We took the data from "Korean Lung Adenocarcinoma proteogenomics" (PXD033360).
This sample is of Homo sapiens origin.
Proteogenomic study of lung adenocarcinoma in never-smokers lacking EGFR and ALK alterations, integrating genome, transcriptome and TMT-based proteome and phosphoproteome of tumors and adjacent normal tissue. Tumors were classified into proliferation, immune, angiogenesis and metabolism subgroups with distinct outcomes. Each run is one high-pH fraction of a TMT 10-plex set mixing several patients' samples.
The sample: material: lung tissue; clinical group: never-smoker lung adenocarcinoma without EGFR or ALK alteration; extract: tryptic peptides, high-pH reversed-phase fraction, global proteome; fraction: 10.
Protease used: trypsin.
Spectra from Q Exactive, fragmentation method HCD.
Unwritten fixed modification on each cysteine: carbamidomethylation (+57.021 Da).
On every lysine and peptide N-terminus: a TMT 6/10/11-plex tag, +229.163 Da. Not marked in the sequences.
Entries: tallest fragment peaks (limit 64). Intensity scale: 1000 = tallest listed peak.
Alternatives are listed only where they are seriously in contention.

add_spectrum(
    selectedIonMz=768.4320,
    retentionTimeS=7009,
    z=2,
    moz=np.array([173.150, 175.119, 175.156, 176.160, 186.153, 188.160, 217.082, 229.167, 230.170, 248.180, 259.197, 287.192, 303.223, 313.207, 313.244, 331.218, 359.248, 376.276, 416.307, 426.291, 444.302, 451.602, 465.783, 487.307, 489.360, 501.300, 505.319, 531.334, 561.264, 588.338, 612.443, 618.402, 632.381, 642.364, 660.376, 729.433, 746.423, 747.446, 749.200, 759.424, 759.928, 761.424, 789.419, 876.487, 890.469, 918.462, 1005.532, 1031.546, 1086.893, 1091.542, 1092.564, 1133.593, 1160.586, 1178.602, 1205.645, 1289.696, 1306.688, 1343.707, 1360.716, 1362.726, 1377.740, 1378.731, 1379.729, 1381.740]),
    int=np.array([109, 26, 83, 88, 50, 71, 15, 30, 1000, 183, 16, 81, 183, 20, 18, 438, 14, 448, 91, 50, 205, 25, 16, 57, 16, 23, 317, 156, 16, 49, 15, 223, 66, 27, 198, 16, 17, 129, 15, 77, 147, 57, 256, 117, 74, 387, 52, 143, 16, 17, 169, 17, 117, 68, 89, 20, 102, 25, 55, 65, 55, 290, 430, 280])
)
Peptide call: TLSEEEIEK
Chance of being right: 99%
Other possibilities: none found
Mods: only the fixed ones | Calculated mass: 1534.8496 Da | Error: -0.1 ppm | Bonds covered: 8 of 8 | Source protein: Arylamine N-acetyltransferase 1 (NAT1, P18440) | Location: 257-265
Interpreted peaks:
217.08 → int. SE
230.17 → whole tag
303.22 → a1
331.22 → b1
359.25 → y1-NH3
376.28 → y1
416.31 → a2
426.29 → b2-H2O
444.30 → b2
487.31 → y2-H2O
505.32 → y2
531.33 → b3
618.40 → y3
632.38 → a4
642.36 → b4-H2O
660.38 → b4
729.43 → y4-H2O
747.45 → y4
759.42 → parent-H2O^2+
761.42 → a5
789.42 → b5
876.49 → y5
890.47 → a6
918.46 → b6
1005.53 → y6
1031.55 → b7
1092.56 → y7
1160.59 → b8
1205.65 → y8